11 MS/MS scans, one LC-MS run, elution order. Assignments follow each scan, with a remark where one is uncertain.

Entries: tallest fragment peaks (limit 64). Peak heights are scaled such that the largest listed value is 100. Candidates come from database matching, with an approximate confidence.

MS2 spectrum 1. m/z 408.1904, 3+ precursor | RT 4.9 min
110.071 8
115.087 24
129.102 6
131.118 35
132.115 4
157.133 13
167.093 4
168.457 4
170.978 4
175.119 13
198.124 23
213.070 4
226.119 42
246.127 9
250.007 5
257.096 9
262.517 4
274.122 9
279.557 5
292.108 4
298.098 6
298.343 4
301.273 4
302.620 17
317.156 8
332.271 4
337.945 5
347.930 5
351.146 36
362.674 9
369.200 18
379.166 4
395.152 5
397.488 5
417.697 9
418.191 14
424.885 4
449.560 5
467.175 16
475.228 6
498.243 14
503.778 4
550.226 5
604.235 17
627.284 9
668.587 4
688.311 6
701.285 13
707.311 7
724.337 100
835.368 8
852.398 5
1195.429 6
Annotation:
| m/z | ion |
|---|---|
| 110.071 | H immonium |
| 175.119 | y1 |
| 246.127 | a2 |
| 274.122 | b2 |
| 317.156 | y7+++ |
| 362.674 | y5++ |
| 369.200 | y2 |
| 417.697 | y6-H2O++ |
| 418.191 | y6-NH3++ |
| 475.228 | y7++ |
| 498.243 | y3 |
| 550.226 | PEEH(cam) internal |
| 627.284 | y4 |
| 724.337 | y5 |
| 835.368 | y6-NH3 |
| 852.398 | y6 |
First choice: IC(cam)PQPEEH(cam)R - possible

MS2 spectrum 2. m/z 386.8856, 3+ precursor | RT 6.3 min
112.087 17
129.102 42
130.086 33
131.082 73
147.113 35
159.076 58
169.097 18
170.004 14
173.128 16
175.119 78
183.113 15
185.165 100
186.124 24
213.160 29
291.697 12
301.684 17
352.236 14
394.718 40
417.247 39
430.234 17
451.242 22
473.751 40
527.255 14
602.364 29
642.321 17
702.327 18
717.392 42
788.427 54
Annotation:
| m/z | ion |
|---|---|
| 129.102 | y1-H2O |
| 130.086 | y1-NH3 |
| 131.082 | SA-CO internal |
| 147.113 | y1 |
| 159.076 | SA internal |
| 185.165 | a2 |
| 213.160 | b2 |
| 301.684 | y5++ |
| 394.718 | y7++ |
| 417.247 | y4 |
| 430.234 | y8++ |
| 473.751 | y9++ |
| 602.364 | y5 |
| 717.392 | y6 |
| 788.427 | y7 |
First choice: VLSAADK(cam)GNVK - likely

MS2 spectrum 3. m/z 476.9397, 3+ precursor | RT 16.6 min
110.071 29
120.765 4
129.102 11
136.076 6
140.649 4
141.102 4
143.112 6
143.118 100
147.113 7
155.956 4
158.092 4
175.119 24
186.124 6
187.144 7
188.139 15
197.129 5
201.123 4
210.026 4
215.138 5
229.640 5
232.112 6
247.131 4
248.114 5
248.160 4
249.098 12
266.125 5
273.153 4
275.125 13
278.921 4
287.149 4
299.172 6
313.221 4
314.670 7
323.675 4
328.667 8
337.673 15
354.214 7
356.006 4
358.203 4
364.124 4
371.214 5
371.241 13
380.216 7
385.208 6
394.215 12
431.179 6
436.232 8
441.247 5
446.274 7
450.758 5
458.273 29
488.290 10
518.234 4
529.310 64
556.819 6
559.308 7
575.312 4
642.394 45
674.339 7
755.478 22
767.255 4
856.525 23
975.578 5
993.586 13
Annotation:
| m/z | ion |
|---|---|
| 110.071 | H immonium |
| 143.118 | a1 |
| 158.092 | y1-NH3 |
| 175.119 | y1 |
| 186.124 | y3++ |
| 187.144 | TL-CO internal |
| 197.129 | PV internal |
| 215.138 | TL internal |
| 229.640 | y4++ |
| 247.131 | HH-CO internal |
| 266.125 | QH internal |
| 275.125 | HH internal |
| 287.149 | b4++ |
| 299.172 | b2 |
| 328.667 | b5-H2O++ |
| 337.673 | b5++ |
| 354.214 | y3-NH3 |
| 371.241 | y3 |
| 385.208 | b6-H2O++ |
| 394.215 | b6++ |
| 436.232 | b3 |
| 441.247 | y4-NH3 |
| 450.758 | b7++ |
| 458.273 | y4 |
| 488.290 | y9-H2O++ |
| 529.310 | y5 |
| 556.819 | y10-H2O++ |
| 642.394 | y6 |
| 674.339 | b5 |
| 755.478 | y7 |
| 856.525 | y8 |
| 975.578 | y9-H2O |
| 993.586 | y9 |
First choice: (cam)-IQHHTLLASPVR - likely / IQH(cam)HTLLASPVR - unlikely

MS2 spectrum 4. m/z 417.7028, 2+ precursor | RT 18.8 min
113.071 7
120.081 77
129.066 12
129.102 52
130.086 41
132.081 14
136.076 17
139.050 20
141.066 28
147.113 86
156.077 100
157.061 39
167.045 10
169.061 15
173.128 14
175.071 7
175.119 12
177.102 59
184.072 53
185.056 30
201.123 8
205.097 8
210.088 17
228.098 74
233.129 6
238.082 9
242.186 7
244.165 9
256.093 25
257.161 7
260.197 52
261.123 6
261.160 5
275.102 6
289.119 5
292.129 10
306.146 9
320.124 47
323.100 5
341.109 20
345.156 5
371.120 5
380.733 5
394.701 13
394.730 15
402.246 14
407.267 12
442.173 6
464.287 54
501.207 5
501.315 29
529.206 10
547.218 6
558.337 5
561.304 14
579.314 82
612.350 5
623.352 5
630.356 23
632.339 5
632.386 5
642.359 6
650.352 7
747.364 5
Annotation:
| m/z | ion |
|---|---|
| 113.071 | S(-h2o)A-CO internal |
| 120.081 | F immonium |
| 129.102 | y1-H2O |
| 130.086 | y1-NH3 |
| 141.066 | S(-h2o)A internal |
| 147.113 | y1 |
| 157.061 | a2 |
| 167.045 | b2-H2O |
| 177.102 | GF-CO internal |
| 185.056 | b2 |
| 205.097 | GF internal |
| 228.098 | a3 |
| 238.082 | b3-H2O |
| 242.186 | y2-H2O |
| 256.093 | b3 |
| 260.197 | y2 |
| 261.160 | FL internal |
| 320.124 | DGF internal |
| 371.120 | b4 |
| 407.267 | y3 |
| 464.287 | y4 |
| 561.304 | y5-H2O |
| 579.314 | y5 |
| 632.339 | y6-H2O |
| 650.352 | y6 |
First choice: DS(-h2o)ADGFLK - possible / D(-h2o)SADGFLK - unlikely

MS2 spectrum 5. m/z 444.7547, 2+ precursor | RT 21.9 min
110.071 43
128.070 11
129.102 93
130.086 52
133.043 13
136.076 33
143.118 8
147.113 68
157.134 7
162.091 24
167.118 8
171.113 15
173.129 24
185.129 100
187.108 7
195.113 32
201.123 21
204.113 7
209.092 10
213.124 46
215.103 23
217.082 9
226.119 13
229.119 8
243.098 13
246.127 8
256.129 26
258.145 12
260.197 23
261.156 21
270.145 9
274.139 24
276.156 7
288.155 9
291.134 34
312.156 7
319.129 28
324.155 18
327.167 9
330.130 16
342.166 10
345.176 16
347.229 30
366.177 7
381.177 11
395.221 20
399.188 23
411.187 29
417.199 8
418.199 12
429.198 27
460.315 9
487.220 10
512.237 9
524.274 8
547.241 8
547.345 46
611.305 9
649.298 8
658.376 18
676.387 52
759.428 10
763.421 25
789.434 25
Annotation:
| m/z | ion |
|---|---|
| 129.102 | y1-H2O |
| 130.086 | y1-NH3 |
| 147.113 | y1 |
| 173.129 | SL-CO internal |
| 185.129 | a2 |
| 195.113 | b2-H2O |
| 201.123 | SL internal |
| 213.124 | b2 |
| 217.082 | SE internal |
| 260.197 | y2 |
| 270.145 | SLS-H2O internal |
| 288.155 | SLS internal |
| 324.155 | b3-H2O |
| 342.166 | b3 |
| 347.229 | y3 |
| 411.187 | b4-H2O |
| 417.199 | SESL internal |
| 429.198 | b4 |
| 460.315 | y4 |
| 524.274 | b5-H2O |
| 547.345 | y5 |
| 611.305 | b6-H2O |
| 658.376 | y6-H2O |
| 676.387 | y6 |
| 763.421 | y7 |
First choice: (+26)-VSESLSLK - likely

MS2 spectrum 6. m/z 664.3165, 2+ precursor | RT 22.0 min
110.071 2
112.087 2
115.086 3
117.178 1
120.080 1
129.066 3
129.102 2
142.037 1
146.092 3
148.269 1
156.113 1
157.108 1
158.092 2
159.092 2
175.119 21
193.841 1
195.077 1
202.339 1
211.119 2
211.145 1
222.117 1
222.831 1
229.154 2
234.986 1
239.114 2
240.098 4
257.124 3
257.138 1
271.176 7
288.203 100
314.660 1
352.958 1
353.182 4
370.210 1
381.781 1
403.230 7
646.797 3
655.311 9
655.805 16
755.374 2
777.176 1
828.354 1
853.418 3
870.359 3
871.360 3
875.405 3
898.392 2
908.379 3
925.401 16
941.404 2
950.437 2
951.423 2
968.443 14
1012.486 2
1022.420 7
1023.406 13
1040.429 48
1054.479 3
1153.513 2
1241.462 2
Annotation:
| m/z | ion |
|---|---|
| 112.087 | R-NH3 immonium |
| 157.108 | y1-H2O |
| 158.092 | y1-NH3 |
| 175.119 | y1 |
| 239.114 | b2-H2O |
| 240.098 | b2-NH3 |
| 257.124 | b2 |
| 271.176 | y2-NH3 |
| 288.203 | y2 |
| 353.182 | b3-NH3 |
| 370.210 | b3 |
| 403.230 | y3 |
| 655.311 | prec-H2O++ |
| 655.805 | prec-NH3++ |
| 870.359 | y7-NH3 |
| 908.379 | b8-NH3 |
| 925.401 | b8 |
| 941.404 | y8-NH3 |
| 1022.420 | b9-H2O |
| 1023.406 | b9-NH3 |
| 1040.429 | b9 |
| 1054.479 | y9-NH3 |
| 1153.513 | b10 |
First choice: QQLAPYSDDLR plus a sodium ion in place of a proton (+21.982 Da), site not determined - probable

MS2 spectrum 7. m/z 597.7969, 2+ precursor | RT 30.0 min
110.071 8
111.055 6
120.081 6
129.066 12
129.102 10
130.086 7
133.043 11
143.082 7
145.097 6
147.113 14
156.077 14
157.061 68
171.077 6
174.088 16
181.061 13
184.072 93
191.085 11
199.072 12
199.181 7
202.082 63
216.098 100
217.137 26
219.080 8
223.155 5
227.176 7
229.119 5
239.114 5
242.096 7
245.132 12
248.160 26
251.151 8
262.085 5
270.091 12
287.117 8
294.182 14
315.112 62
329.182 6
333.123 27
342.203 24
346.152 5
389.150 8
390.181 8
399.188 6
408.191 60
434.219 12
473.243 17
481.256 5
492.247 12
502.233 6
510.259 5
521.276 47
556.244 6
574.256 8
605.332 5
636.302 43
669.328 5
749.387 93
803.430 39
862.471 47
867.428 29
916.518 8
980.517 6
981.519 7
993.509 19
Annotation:
| m/z | ion |
|---|---|
| 129.102 | y1-H2O |
| 130.086 | y1-NH3 |
| 133.043 | C(cam) immonium |
| 147.113 | y1 |
| 174.088 | a2 |
| 184.072 | b2-H2O |
| 191.085 | SM-CO internal |
| 199.181 | IL-CO internal |
| 202.082 | b2 |
| 217.137 | MI-CO internal |
| 219.080 | SM internal |
| 227.176 | IL internal |
| 229.119 | LD internal |
| 245.132 | MI internal |
| 248.160 | y2 |
| 262.085 | C(cam)T internal |
| 315.112 | b3-H2O |
| 333.123 | b3 |
| 342.203 | ILD internal |
| 389.150 | DIC(cam) internal |
| 390.181 | y3-H2O |
| 408.191 | y3 |
| 473.243 | MILD internal |
| 502.233 | LDIC(cam) internal |
| 521.276 | y4 |
| 636.302 | y5 |
| 749.387 | y6 |
| 862.471 | y7 |
| 993.509 | y8 |
First choice: (cam)-GSMILDIC(cam)TK - likely

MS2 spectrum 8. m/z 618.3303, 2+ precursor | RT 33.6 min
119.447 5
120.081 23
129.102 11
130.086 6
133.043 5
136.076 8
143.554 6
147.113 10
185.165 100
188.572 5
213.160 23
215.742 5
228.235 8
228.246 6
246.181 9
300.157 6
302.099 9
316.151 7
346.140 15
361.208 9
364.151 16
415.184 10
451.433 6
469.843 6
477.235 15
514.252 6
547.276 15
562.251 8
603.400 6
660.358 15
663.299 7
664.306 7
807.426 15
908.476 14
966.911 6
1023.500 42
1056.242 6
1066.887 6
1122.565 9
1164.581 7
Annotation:
| m/z | ion |
|---|---|
| 120.081 | F immonium |
| 129.102 | y1-H2O |
| 130.086 | y1-NH3 |
| 147.113 | y1 |
| 185.165 | a2 |
| 213.160 | b2 |
| 246.181 | y2 |
| 300.157 | LE(cam) internal |
| 302.099 | E(cam)D internal |
| 316.151 | VDT internal |
| 346.140 | DTF-H2O internal |
| 361.208 | y3 |
| 364.151 | DTF internal |
| 415.184 | LE(cam)D internal |
| 477.235 | DTFL internal |
| 514.252 | LE(cam)DV internal |
| 547.276 | y4 |
| 562.251 | FLE(cam)D internal |
| 660.358 | y5 |
| 807.426 | y6 |
| 908.476 | y7 |
| 1023.500 | y8 |
| 1122.565 | y9 |
First choice: LVDTFLE(cam)DVK - likely

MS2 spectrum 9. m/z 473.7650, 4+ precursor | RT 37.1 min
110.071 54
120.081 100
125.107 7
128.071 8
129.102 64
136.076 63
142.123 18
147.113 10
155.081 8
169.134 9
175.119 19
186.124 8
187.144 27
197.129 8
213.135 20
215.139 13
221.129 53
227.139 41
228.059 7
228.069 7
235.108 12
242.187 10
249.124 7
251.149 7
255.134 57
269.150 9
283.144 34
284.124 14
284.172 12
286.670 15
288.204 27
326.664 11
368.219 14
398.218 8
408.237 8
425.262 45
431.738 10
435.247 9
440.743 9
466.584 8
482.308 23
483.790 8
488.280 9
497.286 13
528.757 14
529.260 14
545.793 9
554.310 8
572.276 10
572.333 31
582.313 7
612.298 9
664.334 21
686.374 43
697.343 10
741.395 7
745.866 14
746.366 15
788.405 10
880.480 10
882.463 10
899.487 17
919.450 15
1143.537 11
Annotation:
| m/z | ion |
|---|---|
| 110.071 | H immonium |
| 120.081 | F immonium |
| 155.081 | PG internal |
| 175.119 | y1 |
| 187.144 | TL-CO internal |
| 197.129 | TL-H2O internal |
| 213.135 | y3++ |
| 215.139 | TL internal |
| 227.139 | a2 |
| 242.187 | LK internal |
| 251.149 | HL internal |
| 255.134 | b2 |
| 284.124 | PGE internal |
| 286.670 | y4++ |
| 288.204 | y2 |
| 368.219 | b3 |
| 398.218 | FHL internal |
| 408.237 | y3-NH3 |
| 425.262 | y3 |
| 431.738 | b8-H2O++ |
| 440.743 | b8++ |
| 488.280 | b9-H2O++ |
| 497.286 | b9++ |
| 545.793 | b10-NH3++ |
| 554.310 | b10++ |
| 572.333 | y4 |
| 612.298 | PGETLN internal |
| 686.374 | y5 |
| 880.480 | b8 |
| 882.463 | y7-NH3 |
| 899.487 | y7 |
First choice: (+26)-VELKPGETLNVNFHLR - probable

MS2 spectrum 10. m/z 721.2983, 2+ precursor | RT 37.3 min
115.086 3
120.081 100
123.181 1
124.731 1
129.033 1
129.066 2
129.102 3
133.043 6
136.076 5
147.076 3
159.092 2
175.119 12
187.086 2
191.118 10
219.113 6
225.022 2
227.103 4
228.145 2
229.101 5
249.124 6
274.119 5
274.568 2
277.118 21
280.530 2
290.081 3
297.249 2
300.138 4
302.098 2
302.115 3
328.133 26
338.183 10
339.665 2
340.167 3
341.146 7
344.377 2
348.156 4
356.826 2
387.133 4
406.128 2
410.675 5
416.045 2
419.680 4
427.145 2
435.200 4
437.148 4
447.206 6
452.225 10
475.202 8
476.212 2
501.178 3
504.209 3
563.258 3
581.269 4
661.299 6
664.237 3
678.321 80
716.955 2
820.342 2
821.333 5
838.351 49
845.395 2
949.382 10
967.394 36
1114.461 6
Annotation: -
First choice: unidentified

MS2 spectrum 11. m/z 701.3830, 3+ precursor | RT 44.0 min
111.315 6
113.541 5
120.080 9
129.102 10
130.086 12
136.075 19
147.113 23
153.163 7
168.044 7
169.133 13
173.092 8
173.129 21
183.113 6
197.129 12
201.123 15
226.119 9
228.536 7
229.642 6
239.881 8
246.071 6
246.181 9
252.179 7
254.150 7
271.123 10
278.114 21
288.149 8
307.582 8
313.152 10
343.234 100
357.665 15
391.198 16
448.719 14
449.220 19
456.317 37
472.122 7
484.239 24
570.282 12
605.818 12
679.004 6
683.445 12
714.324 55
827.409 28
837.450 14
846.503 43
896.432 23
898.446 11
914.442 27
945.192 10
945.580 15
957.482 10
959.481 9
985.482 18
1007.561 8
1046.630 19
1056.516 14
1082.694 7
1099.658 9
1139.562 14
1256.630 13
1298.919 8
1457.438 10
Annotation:
| m/z | ion |
|---|---|
| 129.102 | y1-H2O |
| 130.086 | y1-NH3 |
| 136.075 | Y immonium |
| 147.113 | y1 |
| 169.133 | PV-CO internal |
| 173.092 | AT internal |
| 173.129 | LS-CO internal |
| 183.113 | LS-H2O internal |
| 197.129 | PV internal |
| 201.123 | LS internal |
| 246.181 | y2 |
| 271.123 | b2-NH3 |
| 278.114 | YN internal |
| 288.149 | b2 |
| 343.234 | y3 |
| 357.665 | b6++ |
| 391.198 | YNL internal |
| 448.719 | b8-H2O++ |
| 456.317 | y4 |
| 484.239 | b9-H2O++ |
| 570.282 | b11-H2O++ |
| 683.445 | y6 |
| 714.324 | b6 |
| 827.409 | b7 |
| 846.503 | y7 |
| 896.432 | b8-H2O |
| 914.442 | b8 |
| 945.580 | y8 |
| 957.482 | a9 |
| 985.482 | b9 |
| 1046.630 | y9 |
| 1056.516 | b10 |
| 1099.658 | y10-H2O |
| 1139.562 | b11-H2O |
| 1256.630 | b12 |
First choice: MRPEAELSAATVYNLLPVK - confident

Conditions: Organism(s): Homo sapiens. Sample conditions: strain: TC-71; material: extracellular vesicles from cell culture medium; health: Ewing sarcoma; medium: IMDM with 10% vesicle-depleted fetal bovine serum; time: 24 h conditioning; extract: RIPA lysate, tryptic digest. Cleaved with trypsin. MS/MS acquired on Q Exactive.